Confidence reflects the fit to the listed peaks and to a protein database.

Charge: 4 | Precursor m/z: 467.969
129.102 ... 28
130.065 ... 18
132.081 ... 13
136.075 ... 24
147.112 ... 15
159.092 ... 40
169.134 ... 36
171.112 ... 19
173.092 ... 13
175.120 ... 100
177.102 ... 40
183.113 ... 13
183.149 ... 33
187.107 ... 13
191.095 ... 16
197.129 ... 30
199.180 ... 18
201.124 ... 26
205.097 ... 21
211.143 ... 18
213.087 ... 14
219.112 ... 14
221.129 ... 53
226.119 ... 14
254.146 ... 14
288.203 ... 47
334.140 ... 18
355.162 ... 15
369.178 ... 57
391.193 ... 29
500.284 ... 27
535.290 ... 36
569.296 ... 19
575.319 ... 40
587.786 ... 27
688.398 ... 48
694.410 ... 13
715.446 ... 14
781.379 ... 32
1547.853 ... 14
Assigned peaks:
159.09 imm. W
175.12 y1
211.14 b2-NH3
391.19 y6(2+)
569.30 y4
781.38 y6
Proposed peptide: VKDDEDLSWPDWAHR (weak)

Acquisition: The sample was obtained from Streptomyces rimosus subsp. rimosus. The sample: material: cells. Protein digestion was performed with trypsin. MS/MS acquired on Q Exactive HF. The peak lists were processed by MaxQuant, which moves fragments of known charge to their 1+ m/z.